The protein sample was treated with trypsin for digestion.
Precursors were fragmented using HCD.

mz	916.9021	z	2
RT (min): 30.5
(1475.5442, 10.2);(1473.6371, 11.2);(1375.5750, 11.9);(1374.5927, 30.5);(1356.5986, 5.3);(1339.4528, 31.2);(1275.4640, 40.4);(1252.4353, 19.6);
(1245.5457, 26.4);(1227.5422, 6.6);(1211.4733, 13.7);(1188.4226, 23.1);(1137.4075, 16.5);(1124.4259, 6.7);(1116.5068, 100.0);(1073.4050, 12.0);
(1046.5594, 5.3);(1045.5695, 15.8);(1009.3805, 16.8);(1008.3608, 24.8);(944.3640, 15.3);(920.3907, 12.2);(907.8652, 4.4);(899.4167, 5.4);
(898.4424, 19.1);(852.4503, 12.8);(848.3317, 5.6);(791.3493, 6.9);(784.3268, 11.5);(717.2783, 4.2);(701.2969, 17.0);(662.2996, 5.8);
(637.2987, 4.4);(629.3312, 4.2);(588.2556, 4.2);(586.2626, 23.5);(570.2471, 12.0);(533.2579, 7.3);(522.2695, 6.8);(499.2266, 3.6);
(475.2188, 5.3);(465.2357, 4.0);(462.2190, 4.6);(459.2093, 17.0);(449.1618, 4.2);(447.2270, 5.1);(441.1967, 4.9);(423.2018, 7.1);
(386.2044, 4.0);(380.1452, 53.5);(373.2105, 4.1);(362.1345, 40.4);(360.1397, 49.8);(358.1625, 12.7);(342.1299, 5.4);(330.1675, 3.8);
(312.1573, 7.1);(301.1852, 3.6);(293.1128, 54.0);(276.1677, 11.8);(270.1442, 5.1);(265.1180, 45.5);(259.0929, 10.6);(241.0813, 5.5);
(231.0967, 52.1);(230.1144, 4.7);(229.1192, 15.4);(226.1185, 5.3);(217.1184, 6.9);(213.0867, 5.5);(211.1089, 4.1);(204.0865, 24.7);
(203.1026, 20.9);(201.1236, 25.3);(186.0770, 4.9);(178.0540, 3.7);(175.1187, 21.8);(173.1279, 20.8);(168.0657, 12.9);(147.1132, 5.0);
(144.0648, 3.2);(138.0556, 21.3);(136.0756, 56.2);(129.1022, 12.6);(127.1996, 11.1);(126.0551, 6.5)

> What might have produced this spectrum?
- TEEVEEPVEEEAAEDK 0.99

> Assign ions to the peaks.
147.1132 y1+
462.2190 y4+
533.2579 y5+
662.2996 y6+
791.3493 y7+
920.3907 y8+
1116.5068 y10+
1245.5457 y11+
1374.5927 y12+
231.0967 b2+
360.1397 b3+
459.2093 b4+
588.2556 b5+
129.1022 y1-H2O+
1227.5422 y11-H2O+
1356.5986 y12-H2O+
213.0867 b2-H2O+
342.1299 b3-H2O+
441.1967 b4-H2O+
570.2471 b5-H2O+
203.1026 a2+
358.1625 internal EEV

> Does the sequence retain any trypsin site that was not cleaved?
No missed sites.

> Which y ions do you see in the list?
y1, y4, y5, y6, y7, y8, y10, y11 and y12.